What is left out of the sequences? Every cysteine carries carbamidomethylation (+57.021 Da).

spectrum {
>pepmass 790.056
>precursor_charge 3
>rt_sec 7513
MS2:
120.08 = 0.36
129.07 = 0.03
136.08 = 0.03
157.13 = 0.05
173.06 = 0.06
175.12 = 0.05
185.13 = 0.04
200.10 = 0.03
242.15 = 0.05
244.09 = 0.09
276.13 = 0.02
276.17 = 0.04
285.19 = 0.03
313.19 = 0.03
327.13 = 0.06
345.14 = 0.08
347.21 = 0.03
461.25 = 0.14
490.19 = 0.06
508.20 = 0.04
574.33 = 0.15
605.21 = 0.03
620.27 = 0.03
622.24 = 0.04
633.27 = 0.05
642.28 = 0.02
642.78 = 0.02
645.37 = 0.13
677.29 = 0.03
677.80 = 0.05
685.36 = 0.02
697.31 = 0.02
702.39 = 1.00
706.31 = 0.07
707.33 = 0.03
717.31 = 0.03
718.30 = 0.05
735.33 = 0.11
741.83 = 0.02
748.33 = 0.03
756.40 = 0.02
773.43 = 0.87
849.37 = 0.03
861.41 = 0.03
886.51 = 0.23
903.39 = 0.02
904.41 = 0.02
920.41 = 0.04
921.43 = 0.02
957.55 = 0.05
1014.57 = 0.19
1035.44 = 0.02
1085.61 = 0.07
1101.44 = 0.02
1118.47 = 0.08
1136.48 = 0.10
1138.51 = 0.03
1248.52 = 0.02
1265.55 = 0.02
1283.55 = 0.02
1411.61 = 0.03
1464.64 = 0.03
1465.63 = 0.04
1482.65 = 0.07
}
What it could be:
- DGATYNINADTFAGAIAGALNATR - very strong, 99%
Formula: C101H158N30O36; Calculated monoisotopic mass: 2367.1455 Da; Share of listed intensity explained: 90%; Backbone bonds with an ion: 22 of 23; Stretches of unproven order: D1-G2
Labelled peaks: 120.08 immonium F | 129.07 int. GA | 136.08 immonium Y | 157.13 int. AI-CO | 173.06 b2 | 175.12 y1 | 185.13 int. AI | 200.10 int. AGA | 242.15 int. GAI | 244.09 b3 | 276.13 int. FAG | 276.17 y2 | 313.19 int. AGAI | 327.13 b4-H2O | 345.14 b4 | 347.21 y3 | 461.25 y4 | 490.19 b5-H2O | 508.20 b5 | 574.33 y5 | 605.21 b6-NH3 | 622.24 b6 | 645.37 y6 | 685.36 y7-NH3 | 702.39 y7 | 717.31 b7-H2O | 718.30 b7-NH3 | 735.33 b7 | 756.40 y8-NH3 | 773.43 y8 | 849.37 b8 | 886.51 y9 | 903.39 b9-NH3 | 920.41 b9 | 957.55 y10 | 1014.57 y11 | 1035.44 b10 | 1085.61 y12 | 1118.47 b11-H2O | 1136.48 b11 | 1265.55 b12-H2O | 1283.55 b12 | 1411.61 b14 | 1464.64 b15-H2O | 1465.63 b15-NH3 | 1482.65 b15

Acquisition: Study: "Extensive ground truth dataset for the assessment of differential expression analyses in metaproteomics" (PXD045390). Digestion enzyme: trypsin. Peptides were fragmented with HCD and the spectra were recorded on Orbitrap Exploris 480.